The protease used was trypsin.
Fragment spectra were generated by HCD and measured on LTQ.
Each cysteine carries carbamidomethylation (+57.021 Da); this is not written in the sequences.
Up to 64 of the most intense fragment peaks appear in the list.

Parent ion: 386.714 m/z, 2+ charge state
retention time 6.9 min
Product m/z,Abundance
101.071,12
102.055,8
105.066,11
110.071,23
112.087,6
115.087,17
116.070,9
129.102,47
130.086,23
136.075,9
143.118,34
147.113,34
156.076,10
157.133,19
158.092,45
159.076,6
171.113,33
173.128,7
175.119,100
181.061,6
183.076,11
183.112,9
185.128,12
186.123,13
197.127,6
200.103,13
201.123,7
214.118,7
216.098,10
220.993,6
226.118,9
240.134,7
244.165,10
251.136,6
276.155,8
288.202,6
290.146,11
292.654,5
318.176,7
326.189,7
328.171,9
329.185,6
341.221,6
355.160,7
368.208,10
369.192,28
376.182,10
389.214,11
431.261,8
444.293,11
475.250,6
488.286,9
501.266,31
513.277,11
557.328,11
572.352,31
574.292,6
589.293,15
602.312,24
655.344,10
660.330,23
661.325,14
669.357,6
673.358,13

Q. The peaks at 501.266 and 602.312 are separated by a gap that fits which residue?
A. Gap 101.046: threonine (T), residue mass 101.048.

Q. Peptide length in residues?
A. 7 residues long.

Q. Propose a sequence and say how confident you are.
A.
#1 VATPQEK, probability 0.98

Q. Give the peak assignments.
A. y1-H2O (129.102) | a2 (143.118) | y1 (147.113) | b2 (171.113) | y4 (501.266) | y5 (602.312) | y1-NH3 (130.086) | Q immonium (101.071) | y6-H2O (655.344) | a3 (244.165) | y6-H2O++ (328.171) | y2 (276.155) | E immonium (102.055) | internal-PQE (355.160) | y4++ (251.136) | y5-H2O++ (292.654)